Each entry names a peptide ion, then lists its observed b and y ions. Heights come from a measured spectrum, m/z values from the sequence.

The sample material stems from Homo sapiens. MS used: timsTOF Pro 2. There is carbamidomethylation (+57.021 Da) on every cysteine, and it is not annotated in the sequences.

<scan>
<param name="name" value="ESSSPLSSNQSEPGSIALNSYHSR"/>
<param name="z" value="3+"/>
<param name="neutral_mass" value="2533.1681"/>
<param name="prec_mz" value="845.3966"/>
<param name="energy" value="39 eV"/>
<x>304.114 382.178 391.146 399.210 438.720 474.238 488.199 530.780 562.273 574.296 601.283 602.807 649.305 651.333 688.315 715.855 759.371 763.348 823.400 876.432 880.422 923.938 947.469 967.454 1017.448 1060.553 1072.522 1116.038 1147.585 1180.536 1204.607 1233.523 1301.660 1387.597 1430.702</x>
<I>24 27 12 54 11 9 83 35 58 42 20 88 54 94 25 33 73 82 100 57 36 18 71 66 24 47 56 20 10 22 83 10 31 63 9</I>
<assignment>"b3" "y6²⁺" "b4" "y3" "y7²⁺" "y8²⁺" "b5" "y9²⁺" "y4" "y10²⁺" "b6" "y11²⁺" "y5" "y12²⁺" "b7" "y13²⁺" "y14²⁺" "y6" "y15²⁺" "y7" "y16²⁺" "y17²⁺" "y8" "y18²⁺" "b10" "y9" "y20²⁺" "y21²⁺" "y10" "b23²⁺" "y11" "b12" "y12" "b14" "y13"</assignment>
</scan>

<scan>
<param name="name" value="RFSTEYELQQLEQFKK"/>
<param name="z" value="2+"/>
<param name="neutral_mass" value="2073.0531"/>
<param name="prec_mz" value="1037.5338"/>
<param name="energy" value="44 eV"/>
<x>422.276 550.335 679.377 792.461 1048.579 1282.606 1395.690 1524.733</x>
<I>15 38 81 60 15 100 14 14</I>
<assignment>"y3" "y4" "y5" "y6" "y8" "b10" "b11" "b12"</assignment>
</scan>

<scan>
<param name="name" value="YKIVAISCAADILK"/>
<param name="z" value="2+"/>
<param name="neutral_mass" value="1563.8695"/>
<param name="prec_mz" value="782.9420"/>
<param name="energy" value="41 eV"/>
<x>260.197 292.166 405.250 575.355 688.439 775.471 877.445 1061.566 1160.634 1273.718</x>
<I>38 11 9 10 30 11 100 21 24 37</I>
<assignment>"y2" "b2" "b3" "b5" "b6" "b7" "y8" "y10" "y11" "y12"</assignment>
</scan>

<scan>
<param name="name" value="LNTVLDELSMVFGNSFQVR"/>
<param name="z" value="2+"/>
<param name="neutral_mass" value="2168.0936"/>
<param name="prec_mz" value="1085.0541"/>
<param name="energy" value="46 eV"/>
<x>228.134 402.246 541.334 549.314 636.346 656.361 750.389 807.411 954.479 1053.548 1116.561 1184.588 1215.629 1271.620 1362.697</x>
<I>70 77 100 75 30 93 23 25 55 59 57 52 25 55 73</I>
<assignment>"b2" "y3" "b5" "y4" "y5" "b6" "y6" "y7" "y8" "y9" "b10" "y10" "b11" "y11" "b12"</assignment>
</scan>

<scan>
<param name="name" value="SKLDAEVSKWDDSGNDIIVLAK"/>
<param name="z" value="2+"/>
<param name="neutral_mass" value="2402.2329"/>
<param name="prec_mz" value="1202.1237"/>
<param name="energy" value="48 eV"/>
<x>444.245 644.325 656.471 958.520 1445.727</x>
<I>100 14 14 33 28</I>
<assignment>"b4" "b6" "y6" "b9" "y13"</assignment>
</scan>

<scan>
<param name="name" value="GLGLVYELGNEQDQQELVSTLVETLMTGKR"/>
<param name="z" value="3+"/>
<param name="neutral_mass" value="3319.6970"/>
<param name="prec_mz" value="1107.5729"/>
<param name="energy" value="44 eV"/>
<x>341.218 732.393 845.477 902.498 1238.621 1295.163 1434.798 1490.750 1547.292</x>
<I>100 17 47 42 17 33 60 36 18</I>
<assignment>"b4" "b7" "b8" "b9" "y22²⁺" "y23²⁺" "y13" "y26²⁺" "y27²⁺"</assignment>
</scan>